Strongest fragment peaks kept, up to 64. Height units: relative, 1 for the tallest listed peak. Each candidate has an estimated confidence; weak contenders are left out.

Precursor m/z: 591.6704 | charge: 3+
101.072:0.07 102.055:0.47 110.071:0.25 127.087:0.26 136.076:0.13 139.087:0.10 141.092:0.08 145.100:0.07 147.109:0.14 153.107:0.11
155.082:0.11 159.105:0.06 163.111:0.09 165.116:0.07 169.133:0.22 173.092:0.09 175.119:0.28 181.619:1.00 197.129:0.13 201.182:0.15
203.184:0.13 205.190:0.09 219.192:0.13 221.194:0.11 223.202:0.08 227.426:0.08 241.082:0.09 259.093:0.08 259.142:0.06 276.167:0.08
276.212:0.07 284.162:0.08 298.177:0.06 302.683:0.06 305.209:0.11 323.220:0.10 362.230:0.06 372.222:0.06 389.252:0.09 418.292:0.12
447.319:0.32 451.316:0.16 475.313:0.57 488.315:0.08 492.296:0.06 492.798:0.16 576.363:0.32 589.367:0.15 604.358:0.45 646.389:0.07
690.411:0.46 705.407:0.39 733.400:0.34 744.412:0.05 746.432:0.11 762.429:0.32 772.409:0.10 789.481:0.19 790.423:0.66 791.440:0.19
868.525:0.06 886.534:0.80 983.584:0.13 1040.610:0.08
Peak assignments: 886.534 = y8 | 790.423 = b4 | 102.055 = imm(E) | 690.411 = y6 | 604.358 = b2 | 705.407 = a3 | 733.400 = b3 | 576.363 = a2 | 762.429 = a4 | 175.119 = y1 | 127.087 = internal-GP-CO | 169.133 = internal-PV-CO | 789.481 = y7 | 589.367 = y5 | 197.129 = internal-PV | 983.584 = y9 | 418.292 = b1 | 305.209 = intact tag | 155.082 = internal-GP | 772.409 = b4-H2O | 389.252 = y3 | 488.315 = y4 | 1040.610 = y10 | 276.167 = y2 | 259.142 = y2-NH3 | 492.296 = y9++ | 298.177 = internal-PVT | 372.222 = y3-NH3 | 868.525 = y8-H2O
Assignment: [iTRAQ8plex]-LE[Carbamidomethyl]EGPPVTTVLTR (moderate)
Observed mass: 1771.989 Da

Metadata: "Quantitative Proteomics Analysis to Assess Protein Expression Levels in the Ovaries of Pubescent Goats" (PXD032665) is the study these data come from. Biological source: Capra hircus. Sample details: strain: Anhui white goat; material: ovary; itraq mix: prepubertal and pubertal ovaries. Proteins were subjected to digestion with trypsin. The peptides were measured on Q Exactive HF.